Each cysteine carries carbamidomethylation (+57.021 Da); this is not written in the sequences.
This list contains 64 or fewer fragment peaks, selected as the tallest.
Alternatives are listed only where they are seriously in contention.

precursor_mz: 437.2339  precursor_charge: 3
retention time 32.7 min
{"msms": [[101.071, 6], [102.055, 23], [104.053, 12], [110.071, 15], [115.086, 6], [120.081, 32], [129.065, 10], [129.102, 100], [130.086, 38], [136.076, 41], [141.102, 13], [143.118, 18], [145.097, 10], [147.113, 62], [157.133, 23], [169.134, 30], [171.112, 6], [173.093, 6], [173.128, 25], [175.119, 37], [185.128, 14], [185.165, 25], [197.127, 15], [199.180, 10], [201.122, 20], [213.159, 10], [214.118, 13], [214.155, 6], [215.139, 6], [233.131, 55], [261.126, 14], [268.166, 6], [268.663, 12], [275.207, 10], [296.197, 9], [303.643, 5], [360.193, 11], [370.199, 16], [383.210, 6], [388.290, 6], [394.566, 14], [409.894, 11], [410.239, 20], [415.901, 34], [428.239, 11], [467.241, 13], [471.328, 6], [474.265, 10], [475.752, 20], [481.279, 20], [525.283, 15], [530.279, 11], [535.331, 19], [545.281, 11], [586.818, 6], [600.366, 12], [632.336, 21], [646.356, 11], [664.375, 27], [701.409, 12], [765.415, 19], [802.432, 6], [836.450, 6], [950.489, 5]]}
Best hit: M[Oxidation]LVNATEM[Oxidation]LKK
Posterior probability: 99%
Elemental formula: C55H100N14O18S2 | Bond coverage: 9 of 10 | Residues whose order the peaks leave open: M1-L2
Explained peaks: 147.113 is y1 | 275.207 is y2 | 388.290 is y3 | 535.331 is y4 | 268.166 is y4^2 | 664.375 is y5 | 765.415 is y6 | 383.210 is y6^2 | 836.450 is y7 | 950.489 is y8 | 475.752 is y8^2 | 525.283 is y9^2 | 261.126 is b2 | 360.193 is b3 | 545.281 is b5 | 129.102 is y1-18 | 130.086 is y1-17 | 471.328 is y4-64 | 600.366 is y5-64 | 646.356 is y5-18 | 467.241 is y8-17^2 | 197.127 is b2-64 | 296.197 is b3-64 | 410.239 is b4-64 | 481.279 is b5-64 | 233.131 is a2 | 415.901 is parent-64^3 | 102.055 is immonium E | 104.053 is immonium M

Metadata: The digest was prepared with trypsin.